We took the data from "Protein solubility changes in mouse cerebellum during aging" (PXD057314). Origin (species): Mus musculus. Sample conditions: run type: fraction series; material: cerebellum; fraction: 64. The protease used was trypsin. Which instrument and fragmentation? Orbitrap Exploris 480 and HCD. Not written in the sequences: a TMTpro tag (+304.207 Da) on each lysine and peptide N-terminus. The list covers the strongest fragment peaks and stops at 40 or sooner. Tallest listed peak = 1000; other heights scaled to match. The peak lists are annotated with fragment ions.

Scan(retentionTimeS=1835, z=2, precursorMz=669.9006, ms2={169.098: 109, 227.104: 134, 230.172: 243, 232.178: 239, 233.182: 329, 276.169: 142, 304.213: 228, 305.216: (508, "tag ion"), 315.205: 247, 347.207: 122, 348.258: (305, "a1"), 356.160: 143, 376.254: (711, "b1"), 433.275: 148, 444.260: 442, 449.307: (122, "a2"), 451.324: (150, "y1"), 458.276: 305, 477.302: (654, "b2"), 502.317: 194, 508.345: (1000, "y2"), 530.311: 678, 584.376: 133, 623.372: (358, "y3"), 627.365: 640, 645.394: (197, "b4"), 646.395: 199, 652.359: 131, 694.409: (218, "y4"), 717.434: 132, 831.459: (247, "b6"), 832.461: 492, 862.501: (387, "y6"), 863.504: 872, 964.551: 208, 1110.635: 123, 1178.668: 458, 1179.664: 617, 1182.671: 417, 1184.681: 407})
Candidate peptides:
1) ATPAADGK [99%]
PTMs: only the fixed ones | Theoretical neutral mass: 1337.7800 Da | Share of listed intensity explained: 36% | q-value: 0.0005 | Taxon: Mus musculus | Measured neutral mass: 1337.787 Da | Residues the ladder does not order: P3-A4